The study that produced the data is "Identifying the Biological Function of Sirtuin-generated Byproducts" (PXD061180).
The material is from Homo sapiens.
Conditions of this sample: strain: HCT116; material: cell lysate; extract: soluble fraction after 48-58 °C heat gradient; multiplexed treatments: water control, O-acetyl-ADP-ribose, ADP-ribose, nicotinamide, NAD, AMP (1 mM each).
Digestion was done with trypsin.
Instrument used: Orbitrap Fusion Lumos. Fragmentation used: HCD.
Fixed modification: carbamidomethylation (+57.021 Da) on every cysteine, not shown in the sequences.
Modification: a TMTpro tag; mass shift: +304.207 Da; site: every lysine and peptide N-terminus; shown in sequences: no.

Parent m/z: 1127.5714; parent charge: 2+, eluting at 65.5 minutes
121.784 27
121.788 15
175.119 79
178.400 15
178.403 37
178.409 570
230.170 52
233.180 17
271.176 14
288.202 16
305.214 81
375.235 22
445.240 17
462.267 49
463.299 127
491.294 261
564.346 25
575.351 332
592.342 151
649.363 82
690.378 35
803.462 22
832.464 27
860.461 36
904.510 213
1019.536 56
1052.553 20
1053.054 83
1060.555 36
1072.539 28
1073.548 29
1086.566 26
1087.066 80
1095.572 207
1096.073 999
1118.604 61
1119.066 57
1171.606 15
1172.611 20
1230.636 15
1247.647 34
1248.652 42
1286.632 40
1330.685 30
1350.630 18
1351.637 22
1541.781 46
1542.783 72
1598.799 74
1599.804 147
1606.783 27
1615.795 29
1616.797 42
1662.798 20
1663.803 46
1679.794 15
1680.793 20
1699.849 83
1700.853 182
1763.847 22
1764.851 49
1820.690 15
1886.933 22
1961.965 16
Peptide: WTGPNM[Oxidation]EVDTLDISSIR, firm
Chemical formula: C91[13C]7H157N23[15N]2O33S
Share of listed intensity explained: 52%
Bond coverage: 15 of 16
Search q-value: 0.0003
Protein's organism: Homo sapiens
Neutral mass: 2253.128 Da
Termini: one end was not made by the enzyme
Order not shown by the fragments: P4-N5
Labelled peaks: 575.351 is y5 | 491.294 is b1 | 904.510 is y8 | 1095.572 is prec-CH4SO(2+) | 592.342 is b2 | 463.299 is a1 | 1699.849 is y16-CH4SO | 649.363 is b3 | 305.214 is intact tag | 175.119 is y1 | 1598.799 is y15-CH4SO | 1542.783 is y14-CH4SO 13C | 1118.604 is y10 | 1119.066 is prec-NH3(2+) | 1019.536 is y9 | 462.267 is y4 | 1541.781 is y14-CH4SO | 1616.797 is b12-CH4SO 13C | 1248.652 is y11 13C | 1286.632 is b9-CH4SO | 860.461 is b5 | 690.378 is y6 | 1247.647 is y11 | 1330.685 is y12-CH4SO | 1615.795 is b12-CH4SO | 1073.548 is b7-CH4SO 13C | 1072.539 is b7-CH4SO | 832.464 is a5 | 564.346 is a2 | 803.462 is y7 | 375.235 is y3 | 1763.847 is y16 | 1351.637 is b9 13C | 1680.793 is b12 13C | 1172.611 is b8-CH4SO 13C | 1662.798 is y15 | 1350.630 is b9 | 445.240 is y4-NH3 | 288.202 is y2 | 1679.794 is b12 | 1171.606 is b8-CH4SO | 271.176 is y2-NH3